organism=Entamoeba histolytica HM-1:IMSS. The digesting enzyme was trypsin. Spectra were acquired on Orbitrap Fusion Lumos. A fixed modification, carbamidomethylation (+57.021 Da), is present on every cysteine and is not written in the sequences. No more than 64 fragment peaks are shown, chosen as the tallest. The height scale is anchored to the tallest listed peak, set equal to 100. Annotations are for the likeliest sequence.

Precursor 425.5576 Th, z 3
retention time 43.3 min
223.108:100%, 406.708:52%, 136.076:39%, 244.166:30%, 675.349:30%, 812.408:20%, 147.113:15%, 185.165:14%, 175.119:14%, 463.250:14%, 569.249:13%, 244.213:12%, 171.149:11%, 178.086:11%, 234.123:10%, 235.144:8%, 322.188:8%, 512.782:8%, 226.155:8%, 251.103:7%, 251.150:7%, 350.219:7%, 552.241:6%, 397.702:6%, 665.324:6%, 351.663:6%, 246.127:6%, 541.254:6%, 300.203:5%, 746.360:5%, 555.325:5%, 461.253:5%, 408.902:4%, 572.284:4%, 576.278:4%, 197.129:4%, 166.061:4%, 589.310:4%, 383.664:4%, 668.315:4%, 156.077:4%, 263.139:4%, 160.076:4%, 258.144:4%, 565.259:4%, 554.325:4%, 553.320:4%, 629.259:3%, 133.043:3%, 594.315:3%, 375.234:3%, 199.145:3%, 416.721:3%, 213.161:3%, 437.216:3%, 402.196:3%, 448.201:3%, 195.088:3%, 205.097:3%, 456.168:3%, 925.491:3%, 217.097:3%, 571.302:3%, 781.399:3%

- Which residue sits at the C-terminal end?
  K = lysine.

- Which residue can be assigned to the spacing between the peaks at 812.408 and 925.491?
  Spacing 113.083 -> leucine or isoleucine (L/I), residue mass 113.084.

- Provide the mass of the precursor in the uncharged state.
  Applying (m/z − 1.00728) × 3 yields 1273.651 Da.

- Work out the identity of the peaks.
  223.108 a2, 406.708 y7^2, 136.076 Y immonium, 244.166 y2, 675.349 y6, 812.408 y7, 147.113 y1, 185.165 internal VI-28, 235.144 internal YV-28, 512.782 y9^2, 226.155 y2-18, 251.103 b2, 251.150 internal IH, 350.219 internal VIH, 397.702 y7-18^2, 263.139 internal YV, 133.043 C(cam) immonium, 594.315 y10^2, 213.161 internal VI, 195.088 internal HG, 456.168 internal HGTC, 925.491 y8

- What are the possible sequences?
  {"SYVIHGTCLPK": "high, 99%"}